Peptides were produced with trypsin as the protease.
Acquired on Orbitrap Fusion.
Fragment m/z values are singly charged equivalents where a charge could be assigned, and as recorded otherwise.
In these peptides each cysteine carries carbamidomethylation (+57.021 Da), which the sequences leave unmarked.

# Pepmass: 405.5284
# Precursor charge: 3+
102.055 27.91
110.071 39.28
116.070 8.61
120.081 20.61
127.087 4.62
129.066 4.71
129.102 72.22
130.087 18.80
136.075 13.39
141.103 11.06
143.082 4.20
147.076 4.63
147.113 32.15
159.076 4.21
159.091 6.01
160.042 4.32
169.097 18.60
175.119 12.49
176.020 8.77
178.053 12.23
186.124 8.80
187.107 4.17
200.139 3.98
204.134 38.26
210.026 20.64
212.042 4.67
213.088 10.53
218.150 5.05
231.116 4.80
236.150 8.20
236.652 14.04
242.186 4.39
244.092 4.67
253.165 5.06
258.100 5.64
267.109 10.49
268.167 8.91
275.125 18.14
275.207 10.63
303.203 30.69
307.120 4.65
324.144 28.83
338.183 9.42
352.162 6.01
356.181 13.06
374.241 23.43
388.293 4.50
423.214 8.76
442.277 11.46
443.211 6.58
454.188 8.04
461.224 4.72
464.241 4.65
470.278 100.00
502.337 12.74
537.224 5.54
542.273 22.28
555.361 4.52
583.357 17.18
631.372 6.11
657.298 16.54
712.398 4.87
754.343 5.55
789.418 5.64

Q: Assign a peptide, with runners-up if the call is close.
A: HHVSPDGFYR (0.99)

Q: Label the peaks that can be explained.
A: 110.07 immonium H, 542.27 y(4), 120.08 immonium F, 275.13 b(2), 657.30 y(5), 136.08 immonium Y, 356.18 b(3)-H2O, 175.12 y(1), 338.18 y(2), 443.21 b(4)-H2O, 754.34 y(6), 231.12 b(4)++, 461.22 b(4)

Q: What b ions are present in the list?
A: b2 and b4.

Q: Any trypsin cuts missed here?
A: None were missed.